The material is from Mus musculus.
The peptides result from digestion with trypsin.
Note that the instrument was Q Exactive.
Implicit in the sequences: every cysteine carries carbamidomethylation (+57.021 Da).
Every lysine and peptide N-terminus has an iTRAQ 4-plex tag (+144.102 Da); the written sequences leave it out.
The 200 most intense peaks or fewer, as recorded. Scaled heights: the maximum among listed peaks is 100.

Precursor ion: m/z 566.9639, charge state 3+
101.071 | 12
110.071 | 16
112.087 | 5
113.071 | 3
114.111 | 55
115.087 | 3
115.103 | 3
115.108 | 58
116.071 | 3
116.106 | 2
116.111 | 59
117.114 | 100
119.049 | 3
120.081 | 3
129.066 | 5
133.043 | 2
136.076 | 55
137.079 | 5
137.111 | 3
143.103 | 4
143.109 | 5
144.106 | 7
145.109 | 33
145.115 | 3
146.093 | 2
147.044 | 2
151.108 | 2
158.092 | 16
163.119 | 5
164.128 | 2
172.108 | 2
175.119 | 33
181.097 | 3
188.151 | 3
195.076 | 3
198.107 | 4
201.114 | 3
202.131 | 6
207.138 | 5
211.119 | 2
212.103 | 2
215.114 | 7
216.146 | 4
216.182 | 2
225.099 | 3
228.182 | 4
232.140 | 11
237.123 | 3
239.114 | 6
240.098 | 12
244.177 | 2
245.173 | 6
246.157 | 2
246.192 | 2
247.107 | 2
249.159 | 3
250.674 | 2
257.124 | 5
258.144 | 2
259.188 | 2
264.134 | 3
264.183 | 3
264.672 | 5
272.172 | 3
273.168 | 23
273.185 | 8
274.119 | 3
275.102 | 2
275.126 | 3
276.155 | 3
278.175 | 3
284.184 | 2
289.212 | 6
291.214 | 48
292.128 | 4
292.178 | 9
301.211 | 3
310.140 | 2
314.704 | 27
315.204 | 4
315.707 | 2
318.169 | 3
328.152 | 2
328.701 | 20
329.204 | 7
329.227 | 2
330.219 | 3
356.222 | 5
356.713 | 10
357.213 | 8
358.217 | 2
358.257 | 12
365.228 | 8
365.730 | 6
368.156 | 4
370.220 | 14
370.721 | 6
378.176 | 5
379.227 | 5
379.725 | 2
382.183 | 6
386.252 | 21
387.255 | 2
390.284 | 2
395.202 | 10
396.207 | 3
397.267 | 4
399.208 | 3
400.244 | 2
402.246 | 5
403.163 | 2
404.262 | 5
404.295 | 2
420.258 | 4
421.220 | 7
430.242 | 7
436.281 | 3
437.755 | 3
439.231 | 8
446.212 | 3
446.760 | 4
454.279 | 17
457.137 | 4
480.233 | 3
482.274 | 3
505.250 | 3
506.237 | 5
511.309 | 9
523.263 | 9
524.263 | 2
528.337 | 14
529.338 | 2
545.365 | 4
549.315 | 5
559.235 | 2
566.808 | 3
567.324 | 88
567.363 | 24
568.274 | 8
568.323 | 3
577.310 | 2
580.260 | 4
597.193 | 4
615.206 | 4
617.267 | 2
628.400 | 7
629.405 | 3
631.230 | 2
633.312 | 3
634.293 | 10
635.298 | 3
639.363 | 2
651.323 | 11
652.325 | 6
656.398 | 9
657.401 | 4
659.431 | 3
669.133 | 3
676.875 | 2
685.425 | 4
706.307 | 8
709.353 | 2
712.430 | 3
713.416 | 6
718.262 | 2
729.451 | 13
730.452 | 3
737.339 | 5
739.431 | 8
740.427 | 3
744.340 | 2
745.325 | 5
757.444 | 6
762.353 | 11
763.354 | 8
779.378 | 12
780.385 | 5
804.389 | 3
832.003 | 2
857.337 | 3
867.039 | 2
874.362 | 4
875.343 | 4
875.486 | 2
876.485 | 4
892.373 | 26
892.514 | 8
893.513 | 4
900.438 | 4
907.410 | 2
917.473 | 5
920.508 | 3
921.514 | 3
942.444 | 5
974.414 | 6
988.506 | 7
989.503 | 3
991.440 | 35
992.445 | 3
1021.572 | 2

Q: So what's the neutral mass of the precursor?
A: 1697.870 Da. Working: subtract the proton mass 1.00728 from the m/z, then multiply by 3.

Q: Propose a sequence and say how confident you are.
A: RINQTYQQQYGR (confidence 0.99)

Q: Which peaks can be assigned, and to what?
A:
101.07  imm Q
112.09  imm R-NH3
114.11  reporter ion
115.10  reporter ion
115.11  reporter ion
116.11  reporter ion
116.11  reporter ion
117.11  reporter ion
136.08  imm Y
137.08  imm Y 13C
145.11  cleaved tag
151.11  b1^2+
158.09  y1-NH3
175.12  y1
198.11  y3^2+
215.11  y2-NH3
232.14  y2
264.67  b3^2+
301.21  b1
328.70  b4^2+
329.20  b4^2+ 13C
370.22  b5-H2O^2+
370.72  b5-H2O^2+ 13C
378.18  y3-NH3
379.23  b5^2+
379.73  b5^2+ 13C
395.20  y3
396.21  y3 13C
397.27  b2-NH3
505.25  y4-H2O
506.24  y4-NH3
511.31  b3-NH3
523.26  y4
524.26  y4 13C
528.34  b3
529.34  b3 13C
628.40  a4
629.41  a4 13C
634.29  y5-NH3
635.30  y5-NH3 13C
639.36  b4-NH3
651.32  y5
652.33  y5 13C
656.40  b4
657.40  b4 13C
729.45  a5
730.45  a5 13C
739.43  b5-H2O
757.44  b5
762.35  y6-NH3
763.35  y6-NH3 13C
779.38  y6
780.39  y6 13C
892.51  a6
893.51  a6 13C
920.51  b6
921.51  b6 13C
942.44  y7

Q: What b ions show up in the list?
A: b1, b3, b4, b5 and b6.